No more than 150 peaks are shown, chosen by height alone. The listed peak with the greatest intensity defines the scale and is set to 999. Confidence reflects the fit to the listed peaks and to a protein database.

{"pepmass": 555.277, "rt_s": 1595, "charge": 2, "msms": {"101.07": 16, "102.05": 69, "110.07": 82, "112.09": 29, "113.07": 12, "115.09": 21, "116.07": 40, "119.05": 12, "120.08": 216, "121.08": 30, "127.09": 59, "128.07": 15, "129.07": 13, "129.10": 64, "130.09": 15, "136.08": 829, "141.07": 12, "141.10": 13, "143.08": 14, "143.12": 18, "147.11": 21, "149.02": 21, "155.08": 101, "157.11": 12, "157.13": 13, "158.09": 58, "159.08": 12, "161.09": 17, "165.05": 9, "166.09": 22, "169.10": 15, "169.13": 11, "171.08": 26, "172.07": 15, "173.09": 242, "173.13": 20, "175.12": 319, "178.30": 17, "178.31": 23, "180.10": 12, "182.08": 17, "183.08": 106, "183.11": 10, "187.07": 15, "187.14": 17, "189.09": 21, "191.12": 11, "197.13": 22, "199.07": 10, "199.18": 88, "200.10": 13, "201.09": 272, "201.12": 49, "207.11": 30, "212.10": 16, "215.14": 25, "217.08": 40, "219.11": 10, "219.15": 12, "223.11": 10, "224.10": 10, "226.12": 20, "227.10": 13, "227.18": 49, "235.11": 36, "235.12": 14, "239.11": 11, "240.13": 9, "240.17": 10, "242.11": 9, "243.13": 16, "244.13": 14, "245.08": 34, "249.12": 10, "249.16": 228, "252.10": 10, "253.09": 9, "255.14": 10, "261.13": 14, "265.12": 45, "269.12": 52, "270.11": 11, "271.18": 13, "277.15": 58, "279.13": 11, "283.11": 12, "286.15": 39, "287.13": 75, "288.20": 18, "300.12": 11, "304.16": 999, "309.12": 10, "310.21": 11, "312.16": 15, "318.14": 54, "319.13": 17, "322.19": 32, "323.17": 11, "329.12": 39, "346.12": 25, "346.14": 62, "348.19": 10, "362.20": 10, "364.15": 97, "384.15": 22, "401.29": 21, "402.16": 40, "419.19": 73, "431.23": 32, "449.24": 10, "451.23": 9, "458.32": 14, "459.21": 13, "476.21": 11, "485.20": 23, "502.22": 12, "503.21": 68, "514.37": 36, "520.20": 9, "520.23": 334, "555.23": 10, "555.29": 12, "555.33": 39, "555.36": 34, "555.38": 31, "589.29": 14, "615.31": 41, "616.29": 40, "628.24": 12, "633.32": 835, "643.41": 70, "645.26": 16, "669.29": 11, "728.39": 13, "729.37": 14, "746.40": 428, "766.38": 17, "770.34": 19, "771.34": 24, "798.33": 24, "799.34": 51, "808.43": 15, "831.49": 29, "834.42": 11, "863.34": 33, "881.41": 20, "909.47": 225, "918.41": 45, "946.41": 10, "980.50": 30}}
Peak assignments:
* 102.05 = a1
* 112.09 = imm(R-NH3)
* 136.08 = imm(Y)
* 157.11 = y1-H2O
* 158.09 = y1-NH3
* 173.09 = a2
* 175.12 = y1
* 183.08 = b2-H2O
* 187.14 = IT-CO internal
* 189.09 = TD-CO internal
* 197.13 = IT-H2O internal
* 199.07 = TD-H2O internal
* 199.18 = II-CO internal
* 201.09 = b2
* 207.11 = AY-CO internal
* 215.14 = IT internal
* 217.08 = TD internal
* 227.18 = II internal
* 235.11 = AY internal
* 245.08 = DE internal
* 249.16 = YI-CO internal
* 277.15 = YI internal
* 286.15 = y2-H2O
* 287.13 = y2-NH3
* 304.16 = y2
* 346.12 = TDE internal
* 346.14 = b3-H2O
* 348.19 = AYI internal
* 364.15 = b3
* 402.16 = y3-NH3
* 419.19 = y3
* 459.21 = ITDE internal
* 502.22 = y4-H2O
* 503.21 = y4-NH3
* 520.23 = y4
* 615.31 = y5-H2O
* 616.29 = y5-NH3
* 633.32 = y5
* 728.39 = y6-H2O
* 729.37 = y6-NH3
* 746.40 = y6
* 909.47 = y7
* 980.50 = y8
Plausible peptides:
* EAYIITDER (prob. 99%)
Modifications: none; Chemical formula: C48H76N12O18; Bond coverage: 8 of 8; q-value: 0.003; Source protein: Uncharacterized protein (O3P69_014036, A0AAW0SQY9); Species: Scylla paramamosain; Observed mass: 1108.539 Da

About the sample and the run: Sampled organism(s): Scylla paramamosain. Proteins were subjected to digestion with trypsin. For these measurements the instrument was Orbitrap Fusion Lumos and fragmentation was done by HCD.